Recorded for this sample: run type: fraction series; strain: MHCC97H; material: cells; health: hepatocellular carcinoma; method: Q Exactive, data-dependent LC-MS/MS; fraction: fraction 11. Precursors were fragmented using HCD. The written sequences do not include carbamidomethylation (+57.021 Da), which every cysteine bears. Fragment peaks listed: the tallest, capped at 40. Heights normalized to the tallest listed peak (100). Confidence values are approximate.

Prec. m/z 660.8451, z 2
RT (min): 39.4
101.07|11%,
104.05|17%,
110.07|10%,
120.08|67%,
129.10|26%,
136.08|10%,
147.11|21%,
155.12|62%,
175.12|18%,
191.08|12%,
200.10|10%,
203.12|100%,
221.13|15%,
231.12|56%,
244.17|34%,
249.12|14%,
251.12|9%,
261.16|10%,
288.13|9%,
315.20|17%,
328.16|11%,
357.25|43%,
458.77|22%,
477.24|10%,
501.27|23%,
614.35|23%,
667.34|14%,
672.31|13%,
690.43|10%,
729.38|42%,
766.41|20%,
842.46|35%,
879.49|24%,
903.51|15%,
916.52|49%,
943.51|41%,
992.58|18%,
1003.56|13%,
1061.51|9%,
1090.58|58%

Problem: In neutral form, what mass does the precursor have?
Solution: 1319.676 Da, i.e. (m/z − 1.00728) × 2.

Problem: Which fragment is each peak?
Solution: a2 (203.12) | imm(F) (120.08) | y10 (1090.58) | b2 (231.12) | y7 (729.38) | y9 (943.51) | y8 (842.46) | y2 (244.17) | y1-H2O (129.10) | y6 (614.35) | y5 (501.27) | y1 (147.11) | y3 (315.20) | imm(M) (104.05) | FT-CO internal (221.13) | FT internal (249.12) | FTID internal (477.24)

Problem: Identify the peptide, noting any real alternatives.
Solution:
- VMFTIDIGEAPK (near certain, 99%)

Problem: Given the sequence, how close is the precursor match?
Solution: theoretical_mz=660.8470; error=-2.9 ppm.

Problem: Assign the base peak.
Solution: The peak at m/z 203.12 belongs to a2, i.e. the first 2 residues (VM), charge 1+, minus CO.

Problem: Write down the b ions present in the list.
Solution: b2.